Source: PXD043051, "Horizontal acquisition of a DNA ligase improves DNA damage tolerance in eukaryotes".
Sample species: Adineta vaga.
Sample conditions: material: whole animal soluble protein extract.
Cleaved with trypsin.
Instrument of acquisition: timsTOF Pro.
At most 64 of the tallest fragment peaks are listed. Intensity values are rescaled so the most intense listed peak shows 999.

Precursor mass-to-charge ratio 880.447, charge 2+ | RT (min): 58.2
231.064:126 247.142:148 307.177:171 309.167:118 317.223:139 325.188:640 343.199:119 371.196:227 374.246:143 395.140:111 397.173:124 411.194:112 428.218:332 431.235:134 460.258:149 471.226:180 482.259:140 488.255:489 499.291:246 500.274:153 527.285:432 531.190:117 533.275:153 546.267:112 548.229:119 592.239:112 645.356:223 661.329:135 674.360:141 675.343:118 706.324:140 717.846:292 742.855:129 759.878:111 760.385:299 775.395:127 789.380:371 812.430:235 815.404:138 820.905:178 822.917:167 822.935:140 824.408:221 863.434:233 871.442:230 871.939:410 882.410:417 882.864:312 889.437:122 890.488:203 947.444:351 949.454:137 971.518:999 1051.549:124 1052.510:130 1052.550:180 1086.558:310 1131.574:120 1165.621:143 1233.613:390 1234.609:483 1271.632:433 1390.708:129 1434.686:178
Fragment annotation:
971.518  y9
1234.609  y11 isotope
527.285  b5
871.939  precursor-NH3++
1233.613  y11
789.380  b7
428.218  b4
1086.558  y10
499.291  a5
871.442  precursor-H2O++
371.196  b3
674.360  b6
317.223  y3
815.404  y15-NH3++
343.199  a3
411.194  b4-NH3
759.878  y14++
Plausible peptides:
1) IQEGVFDPTNEVNGIK 0.90
Modifications: none | Elemental formula: C77H122N20O27 | Cleavages seen: 7 of 15 | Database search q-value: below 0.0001